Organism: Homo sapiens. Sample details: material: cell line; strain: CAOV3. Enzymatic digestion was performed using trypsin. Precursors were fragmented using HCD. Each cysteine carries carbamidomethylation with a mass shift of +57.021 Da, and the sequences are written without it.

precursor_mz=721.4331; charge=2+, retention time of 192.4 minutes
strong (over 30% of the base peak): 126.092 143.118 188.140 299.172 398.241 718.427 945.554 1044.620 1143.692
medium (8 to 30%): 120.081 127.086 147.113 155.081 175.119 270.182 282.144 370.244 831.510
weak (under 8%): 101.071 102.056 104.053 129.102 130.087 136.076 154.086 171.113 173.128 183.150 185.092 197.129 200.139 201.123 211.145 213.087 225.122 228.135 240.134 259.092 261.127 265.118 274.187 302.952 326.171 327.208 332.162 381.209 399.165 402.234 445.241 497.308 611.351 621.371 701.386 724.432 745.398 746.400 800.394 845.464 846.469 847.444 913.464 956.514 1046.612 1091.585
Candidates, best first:
#1 (ac)-KQVVNIPSFIVR, confident, 98%
Modifications: acetylation on the N-terminus
Chemical formula: C67H112N18O17
Calculated monoisotopic mass: 1440.8453 Da
Precursor error: +4.4 ppm
Intensity explained: 60%
Cleavages seen: 9 of 11
Protein: Small ribosomal subunit protein uS4 (RPS9, P46781)
Protein positions: 139-150
Protein's organism: Homo sapiens
Precursor neutral mass: 1440.852 Da
Residues the ladder does not order: S8-I10
Matched peaks: 175.119 y1 +R | 274.187 y2 +V | 621.371 y5 +SFI | 718.427 y6 +P | 831.510 y7 +I | 945.554 y8 +N | 1044.620 y9 +V | 1143.692 y10 +V | 171.113 b1 +(ac)-K | 299.172 b2 +Q | 398.241 b3 +V | 497.308 b4 +V | 611.351 b5 +N | 724.432 b6 +I | 282.144 b2-NH3 | 381.209 b3-NH3 | 143.118 a1 | 370.244 a3 | 183.150 int. IP-CO | 185.092 int. PS | 200.139 int. QV-CO | 211.145 int. IP | 228.135 int. QV | 332.162 int. PSF | 445.241 int. IPSF | 101.071 Q immonium | 120.081 F immonium